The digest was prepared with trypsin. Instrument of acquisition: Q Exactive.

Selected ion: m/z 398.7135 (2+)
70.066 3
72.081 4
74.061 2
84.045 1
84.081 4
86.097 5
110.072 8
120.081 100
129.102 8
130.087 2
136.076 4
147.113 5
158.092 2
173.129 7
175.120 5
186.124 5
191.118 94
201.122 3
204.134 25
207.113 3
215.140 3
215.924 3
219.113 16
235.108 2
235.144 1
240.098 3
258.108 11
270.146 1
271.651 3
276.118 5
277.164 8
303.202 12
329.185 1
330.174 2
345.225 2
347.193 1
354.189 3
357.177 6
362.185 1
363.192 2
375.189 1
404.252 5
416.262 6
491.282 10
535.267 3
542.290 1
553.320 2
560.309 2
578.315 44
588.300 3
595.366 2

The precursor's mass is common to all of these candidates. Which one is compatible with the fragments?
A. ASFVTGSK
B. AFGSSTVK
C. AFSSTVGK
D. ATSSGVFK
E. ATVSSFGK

C. Matched fragment ions of the b and y series: 3 for A, 4 for B, 8 for C, 2 for D and 3 for E.

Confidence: 0.99
Fragment ions: 147.113 y(1); 204.134 y(2); 303.202 y(3); 404.252 y(4); 491.282 y(5); 578.315 y(6); 363.192 y(7)^2; 219.113 b(2); 129.102 y(1)-18; 130.087 y(1)-17; 186.124 y(2)-18; 560.309 y(6)-18; 354.189 y(7)-18^2; 191.118 a(2); 173.129 internal TV-28; 201.122 internal TV; 207.113 internal FS-28; 235.108 internal FS; 258.108 internal SST-18; 276.118 internal SST; 375.189 internal SSTV; 72.081 immonium V; 74.061 immonium T; 84.081 immonium K-17; 120.081 immonium F